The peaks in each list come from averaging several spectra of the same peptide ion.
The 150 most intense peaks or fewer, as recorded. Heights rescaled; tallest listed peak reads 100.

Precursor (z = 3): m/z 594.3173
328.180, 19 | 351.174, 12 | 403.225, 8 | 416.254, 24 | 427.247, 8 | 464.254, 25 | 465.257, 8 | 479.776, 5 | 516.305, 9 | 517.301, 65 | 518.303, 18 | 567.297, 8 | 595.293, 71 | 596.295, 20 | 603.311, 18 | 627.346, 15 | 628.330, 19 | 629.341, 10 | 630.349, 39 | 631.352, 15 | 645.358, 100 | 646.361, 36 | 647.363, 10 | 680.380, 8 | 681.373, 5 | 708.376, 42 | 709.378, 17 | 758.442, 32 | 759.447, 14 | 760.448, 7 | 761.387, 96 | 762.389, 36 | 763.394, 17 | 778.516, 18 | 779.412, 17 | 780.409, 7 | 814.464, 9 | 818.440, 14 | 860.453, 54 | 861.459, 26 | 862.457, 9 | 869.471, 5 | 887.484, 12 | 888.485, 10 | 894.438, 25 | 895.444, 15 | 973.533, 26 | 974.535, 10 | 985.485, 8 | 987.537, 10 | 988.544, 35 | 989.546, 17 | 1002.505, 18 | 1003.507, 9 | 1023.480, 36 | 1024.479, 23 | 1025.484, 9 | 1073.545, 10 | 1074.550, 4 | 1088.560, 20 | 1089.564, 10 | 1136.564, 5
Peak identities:
645.358: y6
517.301: y5
708.376: b6
646.361: y6 iso1
1023.480: b9
758.442: y7
464.254: b4
894.438: b8
416.254: y4
1024.479: b9 iso1
628.330: y6-NH3
1002.505: y9
518.303: y5 iso1
779.412: b7
709.378: b6 iso1
627.346: y6-H2O
895.444: b8 iso1
759.447: y7 iso1
351.174: b3
887.484: y8
647.363: y6 iso2
629.341: y6-NH3 iso1
1073.545: y10
888.485: y8 iso1
1025.484: b9 iso2
1003.507: y9 iso1
680.380: a6
465.257: b4 iso1
985.485: y9-NH3
780.409: b7 iso1
760.448: y7 iso2
1136.564: b10
869.471: y8-H2O
681.373: a6 iso1
1074.550: y10 iso1
Possible sequences:
- HNVLMIADEIQTGIAR	99%
Monoisotopic mass: 1779.9302 Da | Matched intensity: 52% | Residues whose order the peaks leave open: H1-V3, M5-I6, G13-R16

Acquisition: Derived from Zea mays. Fragmentation was carried out by CID.